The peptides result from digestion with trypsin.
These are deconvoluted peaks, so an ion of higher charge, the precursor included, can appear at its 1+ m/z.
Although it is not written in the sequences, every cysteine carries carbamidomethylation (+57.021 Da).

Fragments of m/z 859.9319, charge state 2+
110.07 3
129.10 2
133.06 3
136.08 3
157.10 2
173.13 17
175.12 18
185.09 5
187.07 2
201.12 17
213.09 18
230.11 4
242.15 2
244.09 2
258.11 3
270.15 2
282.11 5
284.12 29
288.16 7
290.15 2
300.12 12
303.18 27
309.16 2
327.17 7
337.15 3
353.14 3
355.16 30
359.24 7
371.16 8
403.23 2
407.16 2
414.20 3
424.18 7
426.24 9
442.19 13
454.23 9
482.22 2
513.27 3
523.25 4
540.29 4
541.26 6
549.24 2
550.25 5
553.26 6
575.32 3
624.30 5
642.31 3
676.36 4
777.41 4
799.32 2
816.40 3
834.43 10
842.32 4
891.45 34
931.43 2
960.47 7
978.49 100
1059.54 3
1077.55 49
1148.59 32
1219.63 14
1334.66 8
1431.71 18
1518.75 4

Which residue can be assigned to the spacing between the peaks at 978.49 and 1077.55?
With a residue mass of 99.07, valine (V) matches the gap of 99.06.

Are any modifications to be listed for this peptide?
None.

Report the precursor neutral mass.
Taking the proton mass 1.00728 off the m/z and then multiplying by 2 gives 1717.849 Da.

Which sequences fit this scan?
  SLSPDAAVSGGTTSEALR (99%)

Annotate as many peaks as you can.
| m/z | ion |
|---|---|
| 978.49 | y10+ |
| 1077.55 | y11+ |
| 891.45 | y9+ |
| 1148.59 | y12+ |
| 355.16 | internal-PDAA |
| 284.12 | internal-PDA |
| 175.12 | y1+ |
| 1431.71 | y15+ |
| 213.09 | internal-PD |
| 201.12 | b2+ |
| 173.13 | a2+ |
| 1219.63 | y13+ |
| 300.12 | internal-SPD |
| 834.43 | y8+ |
| 454.23 | internal-PDAAV |
| 371.16 | internal-SPDA |
| 1334.66 | y14+ |
| 359.24 | y3+ |
| 960.47 | y10-H2O+ |
| 288.16 | b3+ |
| 541.26 | internal-PDAAVS |
| 553.26 | b6-H2O+ |
| 185.09 | internal-SP |
| 624.30 | b7-H2O+ |
| 282.11 | internal-SPD-H2O |
| 676.36 | y6+ |
| 777.41 | y7+ |
| 1518.75 | y16+ |
| 1059.54 | y11-H2O+ |
| 575.32 | y5+ |
| 258.11 | internal-DAA |
| 642.31 | b7+ |
| 157.10 | internal-SP-CO |
| 242.15 | internal-AAV |
| 187.07 | internal-DA |
| 270.15 | b3-H2O+ |
| 482.22 | b5-H2O+ |

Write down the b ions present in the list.
b2, b3 and b7.

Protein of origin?
Drebrin-like protein B (LOC118272438, A0A9R0EF77, Spodoptera frugiperda), residues 225 to 242.

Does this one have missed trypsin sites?
Zero missed sites.